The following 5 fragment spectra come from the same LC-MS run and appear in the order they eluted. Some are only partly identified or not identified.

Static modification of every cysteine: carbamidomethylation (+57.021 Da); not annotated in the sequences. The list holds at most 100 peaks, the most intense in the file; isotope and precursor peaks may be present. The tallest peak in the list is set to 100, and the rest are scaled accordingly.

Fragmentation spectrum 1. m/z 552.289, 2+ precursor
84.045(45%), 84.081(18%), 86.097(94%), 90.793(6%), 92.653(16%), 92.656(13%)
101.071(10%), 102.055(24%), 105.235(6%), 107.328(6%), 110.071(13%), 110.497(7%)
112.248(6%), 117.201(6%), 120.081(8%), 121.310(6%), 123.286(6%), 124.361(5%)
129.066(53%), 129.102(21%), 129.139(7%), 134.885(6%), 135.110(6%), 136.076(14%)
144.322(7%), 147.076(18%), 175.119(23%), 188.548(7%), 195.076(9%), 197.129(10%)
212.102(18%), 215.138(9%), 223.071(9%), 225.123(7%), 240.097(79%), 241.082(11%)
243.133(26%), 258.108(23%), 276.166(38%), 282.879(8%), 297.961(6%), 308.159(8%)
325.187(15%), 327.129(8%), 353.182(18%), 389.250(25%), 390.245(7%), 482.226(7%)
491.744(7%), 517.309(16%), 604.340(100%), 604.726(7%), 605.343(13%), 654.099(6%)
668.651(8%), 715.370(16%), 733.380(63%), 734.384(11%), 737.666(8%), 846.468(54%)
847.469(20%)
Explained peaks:
y1 +R	175.119
y2 +T	276.166
y3 +I	389.250
y4 +Q	517.309
y5 +S	604.340
y6 +E	733.380
y7 +L	846.468
b2 +EQ	258.108
y6-H2O	715.370
b2-H2O	240.097
b2-NH3	241.082
b3-H2O	353.182
b4-H2O	482.226
a1	102.055
int. IT-H2O	197.129
int. IT	215.138
int. LE-H2O	225.123
int. LE	243.133
imm(E-H2O)	84.045
imm(L/I)	86.097
imm(Q)	101.071
y5 13C	605.343
y6 13C	734.384
y7 13C	847.469
Call: EQLESQITR
ID confidence: 99%
Molecular formula: C45H78N14O18 | Calculated monoisotopic mass: 1102.5619 Da | Explained intensity: 66% | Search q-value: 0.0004

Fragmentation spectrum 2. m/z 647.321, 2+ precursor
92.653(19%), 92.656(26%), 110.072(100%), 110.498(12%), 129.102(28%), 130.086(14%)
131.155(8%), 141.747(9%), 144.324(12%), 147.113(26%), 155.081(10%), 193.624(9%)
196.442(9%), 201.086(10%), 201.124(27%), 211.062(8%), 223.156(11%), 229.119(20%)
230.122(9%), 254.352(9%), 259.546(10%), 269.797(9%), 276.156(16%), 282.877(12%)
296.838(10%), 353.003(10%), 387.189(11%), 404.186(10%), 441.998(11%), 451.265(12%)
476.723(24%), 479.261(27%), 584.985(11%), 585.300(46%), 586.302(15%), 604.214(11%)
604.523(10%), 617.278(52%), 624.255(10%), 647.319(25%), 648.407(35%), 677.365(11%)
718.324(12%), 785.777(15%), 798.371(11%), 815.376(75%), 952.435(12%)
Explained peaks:
y1 +K	147.113
y2 +E	276.156
y5 +PDE	617.278
y6 +T	718.324
y7 +P	815.376
y8 +H	952.435
y8 2+	476.723
b2 +DL	229.119
b4 +LH	479.261
b6 +PT	677.365
y1-H2O	129.102
y1-NH3	130.086
y3-H2O	387.189
a2	201.124
a4	451.265
prec 2+	647.319
imm(H)	110.072
Call: DLLHPTPDEEK
ID confidence: 98%
Molecular formula: C56H88N14O21 | Calculated monoisotopic mass: 1292.6248 Da | Explained intensity: 55% | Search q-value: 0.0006

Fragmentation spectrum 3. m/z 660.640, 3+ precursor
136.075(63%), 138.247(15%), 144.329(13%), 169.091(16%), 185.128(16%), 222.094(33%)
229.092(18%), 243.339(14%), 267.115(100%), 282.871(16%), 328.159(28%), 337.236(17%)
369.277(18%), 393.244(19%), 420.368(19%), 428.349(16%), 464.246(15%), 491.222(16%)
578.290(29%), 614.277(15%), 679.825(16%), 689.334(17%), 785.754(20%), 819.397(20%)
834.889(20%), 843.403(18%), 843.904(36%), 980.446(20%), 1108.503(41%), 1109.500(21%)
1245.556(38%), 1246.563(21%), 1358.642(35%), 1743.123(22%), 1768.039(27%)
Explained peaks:
y4	464.246
y5 +N	578.290
y8 +CEI	980.446
y9 +Q	1108.503
y10 +H	1245.556
y11 +L	1358.642
y11 2+	679.825
y14 2+ +NNV	843.403
y10-H2O 2+	614.277
y14-NH3 2+	834.889
a2	267.115
int. NN	229.092
int. NNV	328.159
int. YNNV	491.222
imm(Y)	136.075
y14 2+ 13C	843.904
y9 13C	1109.500
y10 13C	1246.563
Call: MYNNVLHQCEINSTTR
ID confidence: 90%
Molecular formula: C81H130N26O28S2 | Calculated monoisotopic mass: 1978.8989 Da | Explained intensity: 63% | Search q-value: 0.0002

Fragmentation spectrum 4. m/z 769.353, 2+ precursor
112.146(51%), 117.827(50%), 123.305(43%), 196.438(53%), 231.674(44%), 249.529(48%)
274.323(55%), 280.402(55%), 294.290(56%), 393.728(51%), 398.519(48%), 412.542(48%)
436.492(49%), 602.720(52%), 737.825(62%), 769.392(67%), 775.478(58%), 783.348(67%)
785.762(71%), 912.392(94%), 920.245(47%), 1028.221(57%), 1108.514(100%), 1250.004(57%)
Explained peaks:
y7	783.348
y8 +E	912.392
y10 +PV	1108.514
Call: LSDNPVEAGEDYTK
ID confidence: 60%

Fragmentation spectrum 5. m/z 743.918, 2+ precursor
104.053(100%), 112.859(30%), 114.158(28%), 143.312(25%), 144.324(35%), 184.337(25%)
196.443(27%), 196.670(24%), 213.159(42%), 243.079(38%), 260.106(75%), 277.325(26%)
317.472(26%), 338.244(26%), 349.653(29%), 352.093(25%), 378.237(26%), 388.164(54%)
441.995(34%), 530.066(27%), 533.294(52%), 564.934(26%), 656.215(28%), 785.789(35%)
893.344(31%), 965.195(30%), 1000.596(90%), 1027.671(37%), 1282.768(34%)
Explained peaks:
y5	533.294
y10	1000.596
b2 +MQ	260.106
b3 +Q	388.164
b2-NH3	243.079
imm(M)	104.053
Call: MQQVGILLAGTLDK
ID confidence: 90%
Molecular formula: C65H115N17O20S | Calculated monoisotopic mass: 1485.8225 Da | Explained intensity: 38% | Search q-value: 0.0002

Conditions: The sample under study is from Sparus aurata. Recorded for this sample: material: skin mucus; treatment: hypoxia. enzyme=trypsin. The mass spectrometer was Q Exactive.